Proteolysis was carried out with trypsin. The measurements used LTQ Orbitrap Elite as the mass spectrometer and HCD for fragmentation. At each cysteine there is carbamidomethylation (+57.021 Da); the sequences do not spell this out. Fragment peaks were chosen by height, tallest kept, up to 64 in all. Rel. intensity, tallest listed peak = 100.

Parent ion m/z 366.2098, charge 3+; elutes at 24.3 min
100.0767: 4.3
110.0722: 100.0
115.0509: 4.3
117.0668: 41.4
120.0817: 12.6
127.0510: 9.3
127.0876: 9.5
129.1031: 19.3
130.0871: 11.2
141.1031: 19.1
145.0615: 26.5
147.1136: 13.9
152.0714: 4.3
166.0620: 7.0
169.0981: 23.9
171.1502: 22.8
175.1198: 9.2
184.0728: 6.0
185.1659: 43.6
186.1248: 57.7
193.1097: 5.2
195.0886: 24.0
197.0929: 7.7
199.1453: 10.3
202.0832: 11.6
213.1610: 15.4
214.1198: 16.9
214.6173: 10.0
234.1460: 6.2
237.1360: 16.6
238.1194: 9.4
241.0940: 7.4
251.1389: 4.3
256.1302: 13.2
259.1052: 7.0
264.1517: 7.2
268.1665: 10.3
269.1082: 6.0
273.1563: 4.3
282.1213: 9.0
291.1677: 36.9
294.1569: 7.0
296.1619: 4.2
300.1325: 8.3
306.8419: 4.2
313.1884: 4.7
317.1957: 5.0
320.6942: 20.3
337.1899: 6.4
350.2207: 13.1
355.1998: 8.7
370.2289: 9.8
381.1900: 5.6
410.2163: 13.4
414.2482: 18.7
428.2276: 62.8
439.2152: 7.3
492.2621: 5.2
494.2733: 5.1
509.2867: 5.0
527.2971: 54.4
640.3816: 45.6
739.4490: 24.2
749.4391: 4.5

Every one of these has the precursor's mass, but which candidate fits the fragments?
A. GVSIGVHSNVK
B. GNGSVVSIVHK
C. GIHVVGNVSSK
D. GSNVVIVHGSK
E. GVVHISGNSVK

D, peptide GSNVVIVHGSK.

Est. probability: 99%
Explained peaks: imm. H = 110.07, a2 = 117.07, b2-H2O = 127.05, y1-H2O = 129.10, y1-NH3 = 130.09, b2 = 145.06, y1 = 147.11, int. VV-CO = 171.15, int. SN-H2O = 184.07, int. VI-CO = 185.17, int. NV-CO = 186.12, int. HG = 195.09, int. VV = 199.15, int. SN = 202.08, int. VI = 213.16, int. NV = 214.12, y4++ = 214.62, y2 = 234.15, int. VH = 237.14, b3-H2O = 241.09, b3 = 259.11, y5++ = 264.15, y3-H2O = 273.16, int. HGS = 282.12, y3 = 291.17, int. VHG = 294.16, int. NVV = 313.19, y6++ = 320.69, int. IVH = 350.22, y7++ = 370.23, int. VHGS = 381.19, y4-H2O = 410.22, y4 = 428.23, y5-H2O = 509.29, y5 = 527.30, y6 = 640.38, y7 = 739.45